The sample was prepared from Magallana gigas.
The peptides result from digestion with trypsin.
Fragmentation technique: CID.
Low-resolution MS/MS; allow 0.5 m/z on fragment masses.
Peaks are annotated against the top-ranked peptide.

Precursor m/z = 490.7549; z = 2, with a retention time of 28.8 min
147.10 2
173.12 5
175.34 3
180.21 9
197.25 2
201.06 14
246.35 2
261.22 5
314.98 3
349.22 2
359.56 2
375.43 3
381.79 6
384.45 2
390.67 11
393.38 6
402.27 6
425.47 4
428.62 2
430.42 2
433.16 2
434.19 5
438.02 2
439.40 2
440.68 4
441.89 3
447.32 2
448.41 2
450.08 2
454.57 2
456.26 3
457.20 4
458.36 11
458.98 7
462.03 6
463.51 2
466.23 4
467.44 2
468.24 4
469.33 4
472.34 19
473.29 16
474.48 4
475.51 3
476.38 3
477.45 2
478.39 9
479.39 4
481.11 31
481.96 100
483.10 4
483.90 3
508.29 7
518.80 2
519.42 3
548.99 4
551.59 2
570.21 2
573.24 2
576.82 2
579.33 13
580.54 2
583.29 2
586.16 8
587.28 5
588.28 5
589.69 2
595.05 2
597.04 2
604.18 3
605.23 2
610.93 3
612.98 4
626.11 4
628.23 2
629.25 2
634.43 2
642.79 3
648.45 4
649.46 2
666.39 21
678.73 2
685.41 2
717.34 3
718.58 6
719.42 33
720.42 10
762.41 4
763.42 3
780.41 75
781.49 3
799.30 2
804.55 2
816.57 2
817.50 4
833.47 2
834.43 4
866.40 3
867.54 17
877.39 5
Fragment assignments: 147.10 y1; 393.38 y3; 508.29 y4; 579.33 y5; 666.39 y6; 780.41 y7; 390.67 y7 2+; 867.54 y8; 201.06 b2; 402.27 b4; 473.29 b5; 834.43 b8; 648.45 y6-H2O; 762.41 y7-H2O; 456.26 b5-NH3; 717.34 b7-H2O; 817.50 b8-NH3; 173.12 a2; 481.96 parent-H2O 2+; 474.48 b5 isotope; 781.49 y7 isotope
Top hit: LSNSADFVK (confidence 99%)
Monoisotopic mass: 979.4975 Da; Intensity explained: 49%; Order not fixed by the main ion series: F7-V8